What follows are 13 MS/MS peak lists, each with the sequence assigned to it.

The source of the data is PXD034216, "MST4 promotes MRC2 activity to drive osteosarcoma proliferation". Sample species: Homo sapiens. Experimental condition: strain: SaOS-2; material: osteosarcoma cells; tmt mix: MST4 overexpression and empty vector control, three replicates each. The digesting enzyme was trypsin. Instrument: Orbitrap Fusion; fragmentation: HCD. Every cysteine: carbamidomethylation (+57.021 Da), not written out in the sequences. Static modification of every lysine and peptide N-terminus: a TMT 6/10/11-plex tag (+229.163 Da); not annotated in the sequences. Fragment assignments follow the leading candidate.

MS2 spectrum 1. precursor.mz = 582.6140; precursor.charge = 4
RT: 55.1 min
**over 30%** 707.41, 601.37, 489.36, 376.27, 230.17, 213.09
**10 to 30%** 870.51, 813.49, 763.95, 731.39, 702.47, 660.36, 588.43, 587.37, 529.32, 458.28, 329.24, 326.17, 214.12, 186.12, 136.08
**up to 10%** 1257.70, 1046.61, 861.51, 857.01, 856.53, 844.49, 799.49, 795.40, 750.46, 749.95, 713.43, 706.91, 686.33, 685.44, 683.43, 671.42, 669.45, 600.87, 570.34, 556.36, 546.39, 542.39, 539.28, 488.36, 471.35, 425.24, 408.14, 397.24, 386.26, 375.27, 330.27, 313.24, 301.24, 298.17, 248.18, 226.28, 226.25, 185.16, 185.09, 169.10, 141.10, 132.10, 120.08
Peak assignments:
| m/z | ion |
|---|---|
| 601.37 | b7^2+ |
| 376.27 | y1 |
| 489.36 | y2 |
| 707.41 | b9^2+ |
| 230.17 | cleaved tag |
| 213.09 | int. PD |
| 763.95 | b10^2+ |
| 731.39 | b5 |
| 702.47 | y4 |
| 529.32 | b3 |
| 660.36 | b4 |
| 588.43 | y3 |
| 326.17 | int. PDL |
| 186.12 | int. VN-28 |
| 870.51 | b12^2+ |
| 458.28 | b2 |
| 214.12 | int. VN |
| 813.49 | b11^2+ |
| 329.24 | b1 |
| 542.39 | int. ALK |
| 861.51 | b12-18^2+ |
| 683.43 | int. LKPD |
| 471.35 | y2-18 |
| 301.24 | a1 |
| 570.34 | int. KPD |
| 185.09 | int. PD-28 |
| 685.44 | y4-17 |
| 539.28 | int. PDLVN |
| 425.24 | int. PDLV |
First choice: VEAMALKPDLVNVIK 0.99
Mass error: +0.1 ppm | Explained intensity: 81% | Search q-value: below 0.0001

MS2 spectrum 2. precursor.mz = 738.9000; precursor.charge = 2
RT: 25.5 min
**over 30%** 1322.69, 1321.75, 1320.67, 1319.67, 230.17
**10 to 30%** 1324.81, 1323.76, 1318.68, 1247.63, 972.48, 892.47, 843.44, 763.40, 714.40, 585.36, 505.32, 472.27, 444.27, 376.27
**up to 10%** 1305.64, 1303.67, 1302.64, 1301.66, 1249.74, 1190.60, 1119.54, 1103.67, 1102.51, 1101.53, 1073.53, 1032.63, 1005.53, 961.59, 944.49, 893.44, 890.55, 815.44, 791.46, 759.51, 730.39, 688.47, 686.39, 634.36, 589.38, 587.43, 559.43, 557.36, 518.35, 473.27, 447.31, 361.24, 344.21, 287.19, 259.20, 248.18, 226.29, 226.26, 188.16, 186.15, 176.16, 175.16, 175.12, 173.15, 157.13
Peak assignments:
| m/z | ion |
|---|---|
| 230.17 | cleaved tag |
| 376.27 | y1 |
| 472.27 | b3 |
| 714.40 | b5 |
| 585.36 | b4 |
| 843.44 | b6 |
| 763.40 | y4 |
| 972.48 | b7 |
| 505.32 | y2 |
| 444.27 | a3 |
| 634.36 | y3 |
| 1101.53 | b8 |
| 344.21 | b2 |
| 557.36 | a4 |
| 287.19 | b1 |
| 1005.53 | y6 |
| 1190.60 | y8 |
| 815.44 | a6 |
| 730.39 | precursor-17^2+ |
| 944.49 | a7 |
| 1073.53 | a8 |
| 259.20 | a1 |
First choice: GGQLEEEEK 0.99
Mass error: -1.3 ppm | Explained intensity: 42% | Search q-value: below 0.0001

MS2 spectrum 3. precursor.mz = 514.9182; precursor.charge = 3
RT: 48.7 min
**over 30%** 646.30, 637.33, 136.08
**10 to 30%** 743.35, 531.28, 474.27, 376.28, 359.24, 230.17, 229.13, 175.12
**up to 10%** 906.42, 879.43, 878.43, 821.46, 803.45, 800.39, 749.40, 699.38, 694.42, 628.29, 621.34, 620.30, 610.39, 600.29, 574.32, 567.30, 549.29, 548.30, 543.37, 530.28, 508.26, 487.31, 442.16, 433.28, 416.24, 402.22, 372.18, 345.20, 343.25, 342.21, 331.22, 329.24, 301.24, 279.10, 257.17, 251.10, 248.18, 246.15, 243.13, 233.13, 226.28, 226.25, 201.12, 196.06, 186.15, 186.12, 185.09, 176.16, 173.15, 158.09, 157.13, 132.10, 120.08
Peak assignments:
| m/z | ion |
|---|---|
| 136.08 | imm. Y |
| 646.30 | b3 |
| 637.33 | y5 |
| 359.24 | y3 |
| 474.27 | y4 |
| 175.12 | y1 |
| 230.17 | cleaved tag |
| 531.28 | b2 |
| 743.35 | b4 |
| 229.13 | y2-17 |
| 800.39 | y6 |
| 416.24 | b1 |
| 246.15 | y2 |
| 279.10 | int. YD |
| 158.09 | y1-17 |
| 628.29 | b3-18 |
| 879.43 | y7-18 |
| 906.42 | b5 |
| 442.16 | int. YYD |
| 342.21 | y3-17 |
| 251.10 | int. YD-28 |
| 620.30 | y5-17 |
First choice: WDDPYYDIAR 0.99
Mass error: -1.7 ppm | Explained intensity: 73% | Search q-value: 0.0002

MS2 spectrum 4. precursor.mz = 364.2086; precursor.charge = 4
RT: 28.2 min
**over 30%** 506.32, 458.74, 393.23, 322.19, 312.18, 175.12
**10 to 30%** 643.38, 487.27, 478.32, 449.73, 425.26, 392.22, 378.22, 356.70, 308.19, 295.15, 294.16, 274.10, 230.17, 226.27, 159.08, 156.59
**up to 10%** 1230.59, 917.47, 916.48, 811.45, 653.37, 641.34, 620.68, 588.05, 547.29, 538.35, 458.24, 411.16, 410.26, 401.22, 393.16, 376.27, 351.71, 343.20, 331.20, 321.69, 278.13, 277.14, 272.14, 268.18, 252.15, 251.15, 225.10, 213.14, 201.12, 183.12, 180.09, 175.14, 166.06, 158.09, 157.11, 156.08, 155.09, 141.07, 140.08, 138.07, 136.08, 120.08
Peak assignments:
| m/z | ion |
|---|---|
| 458.74 | b6^2+ |
| 312.18 | y2 |
| 175.12 | y1 |
| 506.32 | b2 |
| 393.23 | b1 |
| 322.19 | b3^2+ |
| 230.17 | cleaved tag |
| 356.70 | b4-18^2+ |
| 449.73 | b6-18^2+ |
| 425.26 | y3 |
| 156.59 | y2^2+ |
| 159.08 | int. SA |
| 295.15 | y2-17 |
| 274.10 | int. SAD |
| 478.32 | a2 |
| 392.22 | b5-18^2+ |
| 294.16 | y2-18 |
| 643.38 | b3 |
| 411.16 | int. HSAD |
| 653.37 | y5 |
| 538.35 | y4 |
| 401.22 | b5^2+ |
| 136.08 | imm. Y |
| 158.09 | y1-17 |
| 251.15 | int. IH |
| 225.10 | int. HS |
| 157.11 | y1-18 |
| 213.14 | y3^2+ |
| 916.48 | b6 |
| 141.07 | int. SA-18 |
First choice: YIHSADIIHR 0.99
Mass error: +0.9 ppm | Explained intensity: 79% | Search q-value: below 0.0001

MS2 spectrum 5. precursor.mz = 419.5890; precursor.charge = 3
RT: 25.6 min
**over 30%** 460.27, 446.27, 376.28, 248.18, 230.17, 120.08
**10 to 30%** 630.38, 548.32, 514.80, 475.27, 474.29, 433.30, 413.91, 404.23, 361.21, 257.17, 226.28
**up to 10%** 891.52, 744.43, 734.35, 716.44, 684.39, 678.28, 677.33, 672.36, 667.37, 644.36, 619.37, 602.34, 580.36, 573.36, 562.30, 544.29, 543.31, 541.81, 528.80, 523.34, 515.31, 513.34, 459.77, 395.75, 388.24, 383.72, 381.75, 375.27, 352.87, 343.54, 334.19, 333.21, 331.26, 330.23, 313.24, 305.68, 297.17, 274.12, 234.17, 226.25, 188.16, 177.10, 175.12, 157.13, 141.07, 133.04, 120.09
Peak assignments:
| m/z | ion |
|---|---|
| 376.28 | y1 |
| 230.17 | cleaved tag |
| 474.29 | b2 |
| 361.21 | b1 |
| 257.17 | y2^2+ |
| 630.38 | b4 |
| 413.91 | precursor-17^3+ |
| 573.36 | b3 |
| 513.34 | y2 |
| 744.43 | b5 |
| 334.19 | y4-17^2+ |
| 383.72 | y5-17^2+ |
| 333.21 | a1 |
| 667.37 | y4-17 |
| 305.68 | y3-17^2+ |
| 684.39 | y4 |
First choice: MIVGNHK 0.99
Mass error: -2.0 ppm | Explained intensity: 38% | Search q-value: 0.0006

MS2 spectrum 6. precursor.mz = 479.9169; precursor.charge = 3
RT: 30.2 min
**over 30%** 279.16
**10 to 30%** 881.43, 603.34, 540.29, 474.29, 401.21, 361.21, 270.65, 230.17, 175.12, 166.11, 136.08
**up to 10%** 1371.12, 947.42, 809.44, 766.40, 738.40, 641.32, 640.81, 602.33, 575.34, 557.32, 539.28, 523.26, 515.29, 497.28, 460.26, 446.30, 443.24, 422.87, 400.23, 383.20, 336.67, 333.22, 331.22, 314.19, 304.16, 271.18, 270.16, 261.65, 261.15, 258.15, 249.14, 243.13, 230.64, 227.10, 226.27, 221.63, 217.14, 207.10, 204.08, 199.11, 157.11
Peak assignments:
| m/z | ion |
|---|---|
| 279.16 | y4^2+ |
| 175.12 | y1 |
| 136.08 | imm. Y |
| 603.34 | b3 |
| 881.43 | b5 |
| 270.65 | y4-17^2+ |
| 166.11 | y2^2+ |
| 361.21 | b1 |
| 474.29 | b2 |
| 230.17 | cleaved tag |
| 540.29 | y4-17 |
| 443.24 | y3-17 |
| 557.32 | y4 |
| 333.22 | a1 |
| 575.34 | a3 |
| 446.30 | a2 |
| 314.19 | y2-17 |
| 383.20 | int. PER |
| 766.40 | b4 |
| 227.10 | int. PE |
| 331.22 | y2 |
| 460.26 | y3 |
| 270.16 | y4-18^2+ |
| 199.11 | int. PE-28 |
| 230.64 | y3^2+ |
| 157.11 | y1-18 |
| 243.13 | int. IE |
| 336.67 | y5^2+ |
| 947.42 | y7-17 |
| 221.63 | y3-18^2+ |
First choice: MIEYDPERR 0.99
Mass error: +0.3 ppm | Explained intensity: 86% | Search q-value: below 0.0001

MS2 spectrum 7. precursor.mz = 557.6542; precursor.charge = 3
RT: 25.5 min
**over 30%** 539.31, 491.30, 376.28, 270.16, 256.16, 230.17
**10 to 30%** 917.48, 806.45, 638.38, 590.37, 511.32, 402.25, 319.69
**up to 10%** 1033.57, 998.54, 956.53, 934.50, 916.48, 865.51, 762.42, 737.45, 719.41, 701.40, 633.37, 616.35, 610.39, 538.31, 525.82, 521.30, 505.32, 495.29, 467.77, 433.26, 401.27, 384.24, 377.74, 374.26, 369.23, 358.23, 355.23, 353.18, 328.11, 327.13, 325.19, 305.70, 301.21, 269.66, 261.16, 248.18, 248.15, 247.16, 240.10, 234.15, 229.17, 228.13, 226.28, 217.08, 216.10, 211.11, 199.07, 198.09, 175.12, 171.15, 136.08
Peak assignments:
| m/z | ion |
|---|---|
| 539.31 | b3 |
| 270.16 | b3^2+ |
| 376.28 | y1 |
| 230.17 | cleaved tag |
| 491.30 | y2 |
| 319.69 | b4^2+ |
| 402.25 | b2 |
| 806.45 | y5 |
| 638.38 | b4 |
| 590.37 | y3 |
| 511.32 | a3 |
| 917.48 | y6-17 |
| 737.45 | b5 |
| 934.50 | y6 |
| 369.23 | b5^2+ |
| 719.41 | y4 |
| 301.21 | b1 |
| 610.39 | a4 |
| 521.30 | b3-18 |
| 433.26 | b6^2+ |
| 228.13 | int. VQ |
| 384.24 | b2-18 |
| 217.08 | int. SE |
| 701.40 | y4-18 |
| 467.77 | b7-18^2+ |
| 198.09 | int. QS-18 |
| 261.16 | b3-18^2+ |
| 199.07 | int. SE-18 |
| 865.51 | b6 |
| 374.26 | a2 |
| 216.10 | int. QS |
| 1033.57 | y7 |
First choice: ATHVVQSEVDK 0.99
Mass error: +0.2 ppm | Explained intensity: 77% | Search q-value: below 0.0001

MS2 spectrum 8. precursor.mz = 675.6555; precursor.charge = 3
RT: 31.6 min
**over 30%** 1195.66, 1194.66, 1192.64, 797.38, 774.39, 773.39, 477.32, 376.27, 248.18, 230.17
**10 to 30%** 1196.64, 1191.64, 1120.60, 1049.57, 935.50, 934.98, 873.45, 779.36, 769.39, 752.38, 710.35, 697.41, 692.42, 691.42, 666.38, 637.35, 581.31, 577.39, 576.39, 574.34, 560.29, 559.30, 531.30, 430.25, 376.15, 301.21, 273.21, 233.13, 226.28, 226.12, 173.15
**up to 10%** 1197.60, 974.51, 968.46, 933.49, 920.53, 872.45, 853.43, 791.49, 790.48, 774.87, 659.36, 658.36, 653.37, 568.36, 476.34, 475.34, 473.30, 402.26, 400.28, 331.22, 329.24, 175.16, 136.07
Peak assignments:
| m/z | ion |
|---|---|
| 230.17 | cleaved tag |
| 376.27 | y1 |
| 797.38 | b5 |
| 477.32 | y2 |
| 710.35 | b4 |
| 637.35 | y3 |
| 376.15 | int. PYD |
| 769.39 | a5 |
| 581.31 | b3 |
| 752.38 | y4 |
| 968.46 | y6 |
| 331.22 | b1 |
| 853.43 | y5 |
| 136.07 | imm. Y |
First choice: TYSESPYDTDCTK 0.99
Mass error: -0.2 ppm | Explained intensity: 31% | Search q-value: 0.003

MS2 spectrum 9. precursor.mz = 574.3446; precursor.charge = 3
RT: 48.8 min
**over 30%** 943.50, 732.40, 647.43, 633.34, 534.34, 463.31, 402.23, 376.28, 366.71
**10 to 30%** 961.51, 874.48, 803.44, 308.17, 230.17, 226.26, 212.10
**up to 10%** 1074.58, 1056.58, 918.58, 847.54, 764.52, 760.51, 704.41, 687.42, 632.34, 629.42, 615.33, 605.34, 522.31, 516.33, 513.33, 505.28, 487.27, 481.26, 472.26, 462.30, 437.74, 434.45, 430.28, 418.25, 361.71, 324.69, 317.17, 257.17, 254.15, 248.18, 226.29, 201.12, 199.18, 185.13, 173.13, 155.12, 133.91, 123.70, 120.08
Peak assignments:
| m/z | ion |
|---|---|
| 633.34 | b4 |
| 534.34 | y3 |
| 463.31 | y2 |
| 647.43 | y4 |
| 732.40 | b5 |
| 943.50 | b8-18 |
| 376.28 | y1 |
| 230.17 | cleaved tag |
| 803.44 | b6 |
| 961.51 | b8 |
| 874.48 | b7 |
| 605.34 | a4 |
| 847.54 | y6 |
| 505.28 | b3 |
| 615.33 | b4-18 |
| 760.51 | y5 |
| 516.33 | y3-18 |
| 418.25 | b2 |
| 1056.58 | b9-18 |
| 704.41 | a5 |
| 918.58 | y7 |
| 173.13 | int. SL-28 |
| 487.27 | b3-18 |
| 201.12 | int. SL |
| 629.42 | y4-18 |
| 185.13 | int. LA |
First choice: STSQVAASLLASK 0.99
Mass error: -1.0 ppm | Explained intensity: 71% | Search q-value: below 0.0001

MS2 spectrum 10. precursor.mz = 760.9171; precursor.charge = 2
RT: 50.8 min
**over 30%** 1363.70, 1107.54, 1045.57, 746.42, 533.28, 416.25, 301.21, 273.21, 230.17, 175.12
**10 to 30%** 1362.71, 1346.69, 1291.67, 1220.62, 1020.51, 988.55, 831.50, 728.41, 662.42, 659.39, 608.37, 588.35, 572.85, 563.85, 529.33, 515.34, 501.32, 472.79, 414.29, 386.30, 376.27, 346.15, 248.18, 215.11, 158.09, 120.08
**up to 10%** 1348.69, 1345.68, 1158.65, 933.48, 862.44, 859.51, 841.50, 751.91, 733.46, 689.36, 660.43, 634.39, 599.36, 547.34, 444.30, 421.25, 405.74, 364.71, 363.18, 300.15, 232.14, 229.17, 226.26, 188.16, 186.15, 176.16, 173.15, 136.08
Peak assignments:
| m/z | ion |
|---|---|
| 230.17 | cleaved tag |
| 301.21 | b1 |
| 1107.54 | y11 |
| 533.28 | y5 |
| 746.42 | b6 |
| 175.12 | y1 |
| 1045.57 | b9 |
| 273.21 | a1 |
| 1220.62 | y12 |
| 414.29 | b2 |
| 659.39 | b5 |
| 1020.51 | y10 |
| 346.15 | y3-17 |
| 158.09 | y1-17 |
| 988.55 | b8 |
| 501.32 | b3 |
| 215.11 | y2-17 |
| 728.41 | b6-18 |
| 386.30 | a2 |
| 588.35 | b4 |
| 859.51 | b7 |
| 862.44 | y8 |
| 933.48 | y9 |
| 841.50 | b7-18 |
| 1158.65 | b10 |
| 751.91 | precursor-18^2+ |
| 363.18 | y3 |
| 232.14 | y2 |
| 300.15 | int. IEG |
First choice: AISSASIEGLMGR 0.99
Mass error: -2.3 ppm | Explained intensity: 59% | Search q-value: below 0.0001

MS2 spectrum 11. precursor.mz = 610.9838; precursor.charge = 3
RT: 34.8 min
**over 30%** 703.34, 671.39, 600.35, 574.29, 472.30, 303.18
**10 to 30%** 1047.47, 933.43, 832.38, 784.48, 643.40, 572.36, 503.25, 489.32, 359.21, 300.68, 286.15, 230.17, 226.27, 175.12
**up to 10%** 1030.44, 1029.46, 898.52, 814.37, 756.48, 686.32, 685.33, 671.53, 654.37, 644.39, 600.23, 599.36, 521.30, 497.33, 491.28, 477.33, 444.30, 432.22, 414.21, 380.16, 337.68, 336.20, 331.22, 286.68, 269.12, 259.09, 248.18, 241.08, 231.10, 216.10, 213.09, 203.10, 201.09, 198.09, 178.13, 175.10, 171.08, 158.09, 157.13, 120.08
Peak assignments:
| m/z | ion |
|---|---|
| 671.39 | b4 |
| 600.35 | b3 |
| 703.34 | y6 |
| 472.30 | b2 |
| 574.29 | y5 |
| 303.18 | y2 |
| 784.48 | b5 |
| 175.12 | y1 |
| 832.38 | y7 |
| 359.21 | b1 |
| 933.43 | y8 |
| 503.25 | y4 |
| 1047.47 | y9 |
| 230.17 | cleaved tag |
| 643.40 | a4 |
| 286.15 | y2-17 |
| 572.36 | a3 |
| 898.52 | b6 |
| 1030.44 | y9-17 |
| 432.22 | y3 |
| 198.09 | int. NT-18 |
| 1029.46 | y9-18 |
| 216.10 | int. NT |
| 685.33 | y6-18 |
| 444.30 | a2 |
| 814.37 | y7-18 |
| 158.09 | y1-17 |
| 213.09 | int. TE-18 |
| 756.48 | a5 |
| 654.37 | b4-17 |
| 231.10 | int. TE |
| 331.22 | a1 |
| 203.10 | int. TE-28 |
| 686.32 | y6-17 |
| 201.09 | int. EA |
| 414.21 | y3-18 |
| 241.08 | int. EE-18 |
| 259.09 | int. EE |
First choice: ELQALNTEEAAEQR 0.99
Mass error: -1.4 ppm | Explained intensity: 83% | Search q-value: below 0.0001

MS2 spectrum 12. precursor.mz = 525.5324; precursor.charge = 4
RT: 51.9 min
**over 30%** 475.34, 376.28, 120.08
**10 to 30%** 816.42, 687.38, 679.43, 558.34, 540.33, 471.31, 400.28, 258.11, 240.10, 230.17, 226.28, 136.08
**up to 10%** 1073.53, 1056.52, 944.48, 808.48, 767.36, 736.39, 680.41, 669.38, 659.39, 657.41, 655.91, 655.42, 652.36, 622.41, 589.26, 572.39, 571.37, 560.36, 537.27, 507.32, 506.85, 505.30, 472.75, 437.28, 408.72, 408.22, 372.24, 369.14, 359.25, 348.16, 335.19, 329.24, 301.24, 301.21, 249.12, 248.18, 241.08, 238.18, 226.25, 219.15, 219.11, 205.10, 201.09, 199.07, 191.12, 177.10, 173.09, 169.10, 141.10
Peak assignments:
| m/z | ion |
|---|---|
| 120.08 | imm. F |
| 376.28 | y1 |
| 475.34 | y2 |
| 687.38 | b5 |
| 471.31 | b3 |
| 816.42 | b6 |
| 558.34 | b4 |
| 258.11 | int. EQ |
| 230.17 | cleaved tag |
| 400.28 | b2 |
| 679.43 | y4 |
| 240.10 | int. EQ-18 |
| 540.33 | b4-18 |
| 1073.53 | b8 |
| 201.09 | int. AE |
| 177.10 | int. GF-28 |
| 329.24 | b1 |
| 944.48 | b7 |
| 348.16 | int. EFA |
| 659.39 | a5 |
| 238.18 | y2^2+ |
| 191.12 | int. FA-28 |
| 808.48 | y5 |
| 622.41 | y3 |
| 301.24 | a1 |
| 669.38 | b5-18 |
| 219.11 | int. FA |
| 173.09 | int. AE-28 |
| 359.25 | y1-17 |
| 205.10 | int. GF |
First choice: VAASEEQEFAEGFVK 0.99
Mass error: +0.8 ppm | Explained intensity: 73% | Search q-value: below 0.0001

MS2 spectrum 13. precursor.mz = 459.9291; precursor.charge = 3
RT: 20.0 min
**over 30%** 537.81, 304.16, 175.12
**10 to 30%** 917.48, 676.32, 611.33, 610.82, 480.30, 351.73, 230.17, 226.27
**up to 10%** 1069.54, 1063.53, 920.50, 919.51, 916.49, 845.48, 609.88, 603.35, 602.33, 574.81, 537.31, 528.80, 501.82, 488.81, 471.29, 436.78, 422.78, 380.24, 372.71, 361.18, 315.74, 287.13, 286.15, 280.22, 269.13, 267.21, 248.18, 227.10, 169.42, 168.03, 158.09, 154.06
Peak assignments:
| m/z | ion |
|---|---|
| 304.16 | y2 |
| 537.81 | b6^2+ |
| 175.12 | y1 |
| 351.73 | b2^2+ |
| 230.17 | cleaved tag |
| 676.32 | y6 |
| 480.30 | b5^2+ |
| 436.78 | b4^2+ |
| 602.33 | b7^2+ |
| 287.13 | y2-17 |
| 528.80 | b6-18^2+ |
| 286.15 | y2-18 |
| 471.29 | b5-18^2+ |
| 158.09 | y1-17 |
| 380.24 | b3^2+ |
First choice: KDGLSDER 0.99
Mass error: -0.8 ppm | Explained intensity: 61% | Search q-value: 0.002